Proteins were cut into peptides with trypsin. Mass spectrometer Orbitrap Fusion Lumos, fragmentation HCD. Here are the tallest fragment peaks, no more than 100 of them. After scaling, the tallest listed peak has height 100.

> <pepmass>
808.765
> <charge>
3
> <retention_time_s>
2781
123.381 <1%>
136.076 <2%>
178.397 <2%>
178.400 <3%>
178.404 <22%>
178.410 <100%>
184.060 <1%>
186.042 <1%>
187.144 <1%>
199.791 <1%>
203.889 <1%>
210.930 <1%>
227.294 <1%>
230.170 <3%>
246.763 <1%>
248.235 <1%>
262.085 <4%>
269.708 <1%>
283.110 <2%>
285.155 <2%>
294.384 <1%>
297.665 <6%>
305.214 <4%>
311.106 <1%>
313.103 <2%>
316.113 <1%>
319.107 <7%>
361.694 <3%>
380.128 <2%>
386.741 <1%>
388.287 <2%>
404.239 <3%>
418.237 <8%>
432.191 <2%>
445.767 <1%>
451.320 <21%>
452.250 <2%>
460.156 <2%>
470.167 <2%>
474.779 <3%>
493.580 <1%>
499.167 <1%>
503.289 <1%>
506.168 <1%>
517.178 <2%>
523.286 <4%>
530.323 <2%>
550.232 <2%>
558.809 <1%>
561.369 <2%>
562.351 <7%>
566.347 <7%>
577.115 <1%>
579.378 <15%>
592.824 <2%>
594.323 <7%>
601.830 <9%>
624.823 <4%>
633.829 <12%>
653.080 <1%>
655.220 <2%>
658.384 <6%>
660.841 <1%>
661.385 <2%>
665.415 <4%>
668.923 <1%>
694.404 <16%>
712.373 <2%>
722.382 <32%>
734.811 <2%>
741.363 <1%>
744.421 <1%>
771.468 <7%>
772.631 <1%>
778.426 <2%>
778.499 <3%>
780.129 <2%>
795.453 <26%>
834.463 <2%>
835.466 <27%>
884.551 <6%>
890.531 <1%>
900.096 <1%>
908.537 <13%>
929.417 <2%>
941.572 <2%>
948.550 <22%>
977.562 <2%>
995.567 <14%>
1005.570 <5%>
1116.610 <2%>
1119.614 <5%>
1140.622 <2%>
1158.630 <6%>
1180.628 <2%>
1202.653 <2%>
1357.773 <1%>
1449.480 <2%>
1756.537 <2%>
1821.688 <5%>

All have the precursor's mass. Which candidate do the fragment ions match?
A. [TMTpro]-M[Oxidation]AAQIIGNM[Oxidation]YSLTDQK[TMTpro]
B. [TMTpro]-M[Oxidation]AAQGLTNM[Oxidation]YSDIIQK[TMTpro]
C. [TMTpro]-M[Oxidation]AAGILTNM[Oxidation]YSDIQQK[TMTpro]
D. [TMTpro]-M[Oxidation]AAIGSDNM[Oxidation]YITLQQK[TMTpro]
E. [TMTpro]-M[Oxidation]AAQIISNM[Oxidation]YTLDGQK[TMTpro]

Selected: A, [TMTpro]-M[Oxidation]AAQIIGNM[Oxidation]YSLTDQK[TMTpro]. Tally of matched b and y ions: 15 for A, 6 for B, 5 for C, 5 for D and 8 for E.

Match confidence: near certain, 99%
Identified fragments: [(722.382, "b4"), (835.466, "b5"), (795.453, "y4"), (948.550, "b6"), (451.320, "y1"), (694.404, "y3"), (579.378, "y2"), (995.567, "y6"), (908.537, "y5"), (319.107, "GNM[Oxidation] internal"), (771.468, "b5-CH4SO"), (594.323, "b3"), (562.351, "y2-NH3"), (1158.630, "y7"), (884.551, "b6-CH4SO"), (658.384, "b4-CH4SO"), (1119.614, "b8"), (1005.570, "b7"), (523.286, "b2"), (262.085, "NM[Oxidation] internal"), (305.214, "cleaved tag"), (452.250, "b1"), (283.110, "M[Oxidation]Y-CO internal"), (1140.622, "y7-H2O"), (561.369, "y2-H2O"), (285.155, "IGN internal"), (432.191, "IGNM[Oxidation] internal"), (977.562, "y6-H2O"), (1202.653, "b9-CH4SO"), (136.076, "immonium Y"), (778.426, "y4-NH3"), (941.572, "b7-CH4SO"), (530.323, "b3-CH4SO"), (311.106, "M[Oxidation]Y internal"), (445.767, "y5-H2O++"), (890.531, "y5-H2O")]